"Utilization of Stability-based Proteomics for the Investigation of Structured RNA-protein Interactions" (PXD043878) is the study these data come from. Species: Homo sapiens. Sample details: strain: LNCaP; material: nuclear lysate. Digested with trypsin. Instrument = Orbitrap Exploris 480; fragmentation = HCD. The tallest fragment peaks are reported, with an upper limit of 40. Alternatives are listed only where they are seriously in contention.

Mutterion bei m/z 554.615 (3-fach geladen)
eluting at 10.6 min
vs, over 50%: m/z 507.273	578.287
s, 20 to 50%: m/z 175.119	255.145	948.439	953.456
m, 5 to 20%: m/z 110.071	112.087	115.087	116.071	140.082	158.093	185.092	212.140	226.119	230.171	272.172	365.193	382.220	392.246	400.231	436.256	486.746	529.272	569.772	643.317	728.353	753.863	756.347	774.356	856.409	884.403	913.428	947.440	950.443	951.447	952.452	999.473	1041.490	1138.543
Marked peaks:
175.119,y1
272.172,y2
400.231,y3
529.272,y4
643.317,y5
774.356,y6
578.287,y9²⁺
392.246,b1
507.273,b2
158.093,y1-NH3
255.145,y2-NH3
382.220,y3-H2O
756.347,y6-H2O
913.428,y7-NH3
1041.490,y8-NH3
1138.543,y9-NH3
569.772,y9-NH3²⁺
226.119,int. PQ
112.087,imm. R-NH3
Peptide call: (+304.21)-SDPQRMNEQPR (confidence 99%)
PTMs: a TMTpro tag on the N-terminus | Formula: C61[13C]7H113N21[15N]2O23S | Theoretical neutral mass: 1660.8276 Da | Matched intensity: 66% | Bonds covered: 8 of 10 | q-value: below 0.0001 | Protein: Methyl-CpG-binding domain protein 2 (MBD2, Q9UBB5) | Residues: 269-279 | Order not shown by the fragments: P3-R5